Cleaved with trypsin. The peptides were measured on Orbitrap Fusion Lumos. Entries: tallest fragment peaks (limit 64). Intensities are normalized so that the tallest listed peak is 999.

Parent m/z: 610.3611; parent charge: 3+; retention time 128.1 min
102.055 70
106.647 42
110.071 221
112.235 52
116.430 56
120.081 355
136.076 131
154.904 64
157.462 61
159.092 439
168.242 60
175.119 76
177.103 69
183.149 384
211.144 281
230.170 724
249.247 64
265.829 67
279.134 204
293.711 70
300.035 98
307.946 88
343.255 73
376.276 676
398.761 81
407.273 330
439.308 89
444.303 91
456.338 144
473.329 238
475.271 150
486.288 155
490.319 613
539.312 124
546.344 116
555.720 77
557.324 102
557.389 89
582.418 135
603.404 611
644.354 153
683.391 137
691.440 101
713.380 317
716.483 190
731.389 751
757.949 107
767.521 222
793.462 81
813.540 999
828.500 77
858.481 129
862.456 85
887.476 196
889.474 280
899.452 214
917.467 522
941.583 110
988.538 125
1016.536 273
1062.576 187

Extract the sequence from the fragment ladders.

Taking the precursor at m/z 610.3611 with its charge of 3+, we get a neutral mass of 1828.061 Da.

y series (read from the C-terminus; start 19.018, water plus a proton):
y1 376.276: +357.258 = K(+229.16)
y2 490.319: +114.043 = N
y3 603.404: +113.085 = L/I
y4 716.483: +113.079 = L/I
y5 813.540: +97.057 = P
What remains between the final y ion and the whole peptide (MH+)? 1015.53 = an open gap

With a proton (1.007) as the starting point, the b ladder from the N-terminus reads:
b2 486.288: +485.281 = a mass that would fit Q + Q, after taking off the terminal +229.16
b3 557.324: +71.036 = A
b4 644.354: +87.030 = S
b5 731.389: +87.035 = S
b6 917.467: +186.078 = W
b7 1016.536: +99.069 = V

Sequence with mass gaps: (485.281 Da)ASSWVPLLNK[+229.1629]. I and L are not distinguished.

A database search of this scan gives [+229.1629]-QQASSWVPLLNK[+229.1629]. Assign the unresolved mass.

The gap of 485.281 is [+229.1629]-QQ, calculated 485.280.
Peptide mass: 1828.061 Da (calculated).

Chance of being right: 99%
Ion assignments:
159.09: Imm-W
183.15: internal-PL-28
211.14: internal-PL
230.17: cleaved tag
376.28: y1
398.76: y5-17^2
407.27: y5^2
486.29: b2
490.32: y2
539.31: b3-18
557.32: b3
603.40: y3
644.35: b4
713.38: b5-18
716.48: y4
731.39: b5
813.54: y5
889.47: a6
899.45: b6-18
917.47: b6
988.54: a7
1016.54: b7